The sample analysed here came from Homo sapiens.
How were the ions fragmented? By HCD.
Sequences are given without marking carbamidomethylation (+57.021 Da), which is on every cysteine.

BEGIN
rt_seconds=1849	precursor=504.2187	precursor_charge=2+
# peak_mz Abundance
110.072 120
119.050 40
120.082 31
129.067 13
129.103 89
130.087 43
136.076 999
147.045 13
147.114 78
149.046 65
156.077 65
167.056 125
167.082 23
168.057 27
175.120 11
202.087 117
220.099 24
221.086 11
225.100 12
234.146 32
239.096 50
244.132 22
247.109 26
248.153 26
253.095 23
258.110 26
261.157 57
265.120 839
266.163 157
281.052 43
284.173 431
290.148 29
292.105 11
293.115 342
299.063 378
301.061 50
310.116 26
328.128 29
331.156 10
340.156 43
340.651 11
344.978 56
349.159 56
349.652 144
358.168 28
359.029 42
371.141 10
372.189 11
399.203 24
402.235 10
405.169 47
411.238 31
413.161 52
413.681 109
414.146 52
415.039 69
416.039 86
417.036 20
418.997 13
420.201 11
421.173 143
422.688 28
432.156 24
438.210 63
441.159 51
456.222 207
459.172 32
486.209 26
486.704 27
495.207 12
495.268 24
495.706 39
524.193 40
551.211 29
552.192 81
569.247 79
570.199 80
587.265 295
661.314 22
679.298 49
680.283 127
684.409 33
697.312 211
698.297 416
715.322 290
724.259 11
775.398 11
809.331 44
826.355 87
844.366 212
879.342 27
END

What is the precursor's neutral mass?
Neutral mass: 1006.423 Da; formula: (m/z − 1.00728) × 2.

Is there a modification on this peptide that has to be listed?
No, nothing to report.

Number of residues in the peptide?
Number of residues: 8.

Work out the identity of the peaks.
110.072 -> imm H | 129.103 -> y1-H2O | 130.087 -> y1-NH3 | 136.076 -> imm Y | 147.114 -> y1 | 220.099 -> y4-NH3(2+) | 225.100 -> internal DH-CO | 253.095 -> internal DH | 258.110 -> internal EQ | 265.120 -> a2 | 266.163 -> y2-H2O | 284.173 -> y2 | 293.115 -> b2 | 310.116 -> internal GDH | 349.159 -> y6-H2O(2+) | 349.652 -> y6-NH3(2+) | 358.168 -> y6(2+) | 399.203 -> y3 | 413.681 -> y7-H2O(2+) | 421.173 -> b3 | 422.688 -> y7(2+) | 432.156 -> internal QMGD | 438.210 -> y4-H2O | 441.159 -> internal MGDH | 456.222 -> y4 | 495.706 -> parent-NH3(2+) | 569.247 -> y5-H2O | 587.265 -> y5 | 697.312 -> y6-H2O | 698.297 -> y6-NH3 | 715.322 -> y6 | 724.259 -> b6 | 826.355 -> y7-H2O | 844.366 -> y7

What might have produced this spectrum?
YEQMGDHK
ID confidence: 99%
Competing matches: n/a

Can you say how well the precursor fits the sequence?
Computed m/z 504.2162, giving +5.0 ppm error.

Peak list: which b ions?
b2, b3 and b6.

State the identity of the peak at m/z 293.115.
m/z 293.115, ion b2, the first 2 residues (YE), charge 1+.